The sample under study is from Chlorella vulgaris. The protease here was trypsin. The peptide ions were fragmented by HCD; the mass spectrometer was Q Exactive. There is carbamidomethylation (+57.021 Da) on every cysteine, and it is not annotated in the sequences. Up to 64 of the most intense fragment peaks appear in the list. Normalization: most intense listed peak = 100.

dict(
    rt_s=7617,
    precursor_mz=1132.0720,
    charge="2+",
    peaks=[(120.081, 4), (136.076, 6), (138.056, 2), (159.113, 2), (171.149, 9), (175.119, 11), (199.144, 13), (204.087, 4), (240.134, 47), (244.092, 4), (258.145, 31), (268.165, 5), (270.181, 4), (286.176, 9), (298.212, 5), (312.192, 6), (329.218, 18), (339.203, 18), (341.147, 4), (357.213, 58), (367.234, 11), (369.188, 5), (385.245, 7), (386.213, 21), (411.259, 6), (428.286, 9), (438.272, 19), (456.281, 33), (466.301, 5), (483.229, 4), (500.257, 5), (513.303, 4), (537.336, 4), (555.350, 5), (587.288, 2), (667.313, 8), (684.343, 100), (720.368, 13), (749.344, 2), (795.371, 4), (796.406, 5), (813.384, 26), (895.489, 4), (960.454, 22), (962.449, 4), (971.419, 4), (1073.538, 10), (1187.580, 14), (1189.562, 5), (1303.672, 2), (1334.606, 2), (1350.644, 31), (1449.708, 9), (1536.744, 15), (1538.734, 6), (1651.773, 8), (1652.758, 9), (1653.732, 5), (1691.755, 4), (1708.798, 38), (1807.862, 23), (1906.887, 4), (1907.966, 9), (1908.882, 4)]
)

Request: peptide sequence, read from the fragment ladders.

The precursor is at m/z 1132.0720, its charge is 2+, and its neutral mass is 2262.129 Da.

From a start of water plus a proton (19.018), the y ions read from the C-terminal end:
y1 175.119: +156.101 = R
y3 386.213: +211.094 = a mass that would fit N + P
y4 500.257: +114.044 = N
y5 587.288: +87.031 = S
y6 684.343: +97.055 = P
y7 813.384: +129.041 = E
y8 960.454: +147.070 = F
y9 1073.538: +113.084 = L/I
y10 1187.580: +114.042 = N
y11 1350.644: +163.064 = Y
y12 1449.708: +99.064 = V
y13 1536.744: +87.036 = S
y14 1651.773: +115.029 = D
y15 1708.798: +57.025 = G
y16 1807.862: +99.064 = V
Delta mass, final y ion to intact peptide (MH+): 455.27 = an unread stretch

b ions: N-terminus first, starting mass one proton (1.007):
b 258.145: +257.138 = a mass that would fit E + K, or R + T
b 357.213: +99.068 = V
b 456.281: +99.068 = V
b 555.350: +99.069 = V

These singly charged ions give only part of the sequence: [257.138 Da]VVVGDSVYNLFEPSN[211.094 Da]R. L = Leu or Ile.

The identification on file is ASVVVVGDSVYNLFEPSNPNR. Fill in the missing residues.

The gap of 257.138 is ASV, calculated 257.138.
The gap of 211.094 is PN, calculated 211.096.
The peptide's calculated mass is 2262.128 Da.

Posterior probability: 99%
Matched peaks: 120.081 (imm(F)), 136.076 (imm(Y)), 171.149 (int. VV-CO), 175.119 (y(1)), 199.144 (int. VV), 240.134 (b(3)-H2O), 258.145 (b(3)), 268.165 (int. SVV-H2O), 286.176 (int. SVV), 298.212 (int. VVV), 329.218 (a(4)), 339.203 (b(4)-H2O), 357.213 (b(4)), 369.188 (y(3)-NH3), 385.245 (int. SVVV), 386.213 (y(3)), 428.286 (a(5)), 438.272 (b(5)-H2O), 456.281 (b(5)), 483.229 (y(4)-NH3), 500.257 (y(4)), 537.336 (b(6)-H2O), 555.350 (b(6)), 587.288 (y(5)), 667.313 (y(6)-NH3), 684.343 (y(6)), 795.371 (y(7)-H2O), 813.384 (y(7)), 895.489 (b(10)-H2O), 960.454 (y(8)), 1073.538 (y(9)), 1187.580 (y(10)), 1350.644 (y(11)), 1449.708 (y(12)), 1536.744 (y(13)), 1651.773 (y(14)), 1691.755 (y(15)-NH3), 1708.798 (y(15)), 1807.862 (y(16))